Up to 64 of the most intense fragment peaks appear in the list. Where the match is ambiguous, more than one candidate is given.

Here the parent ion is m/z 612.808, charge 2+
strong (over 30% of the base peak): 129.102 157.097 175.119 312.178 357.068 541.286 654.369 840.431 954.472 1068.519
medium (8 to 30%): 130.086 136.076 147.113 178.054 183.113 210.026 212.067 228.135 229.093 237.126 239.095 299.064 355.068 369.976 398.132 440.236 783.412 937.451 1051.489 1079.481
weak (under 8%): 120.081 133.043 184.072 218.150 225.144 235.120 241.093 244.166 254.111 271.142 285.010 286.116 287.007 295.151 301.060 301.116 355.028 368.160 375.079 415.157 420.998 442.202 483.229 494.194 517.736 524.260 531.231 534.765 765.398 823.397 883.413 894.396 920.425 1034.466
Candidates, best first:
1. [+43.0058]-LNNGEITQHR: 90%
Molecular formula: C49H81N19O18
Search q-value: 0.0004
From protein: C4b-binding protein alpha chain (C4BPA, P04003)
Position in protein: 370-379
Neutral mass: 1223.601 Da
Stretches of unproven order: none
Peak annotations: 541.286 -> y4, 654.369 -> y5, 840.431 -> y7, 129.102 -> a1, 175.119 -> y1, 954.472 -> y8, 312.178 -> y2, 157.097 -> b1, 1068.519 -> y9, 783.412 -> y6, 440.236 -> y3, 1051.489 -> y9-NH3, 229.093 -> internal-NN, 937.451 -> y8-NH3, 442.202 -> b4, 524.260 -> y4-NH3, 271.142 -> b2, 301.116 -> internal-NGE, 415.157 -> internal-NNGE, 295.151 -> y2-NH3, 286.116 -> internal-NNG, 765.398 -> y6-H2O, 368.160 -> b3-NH3, 254.111 -> b2-NH3, 823.397 -> y7-NH3, 534.765 -> y9^2

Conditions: Organism of origin: Homo sapiens. Proteolysis was carried out with trypsin. Precursors were fragmented using HCD; instrument: Q Exactive HF.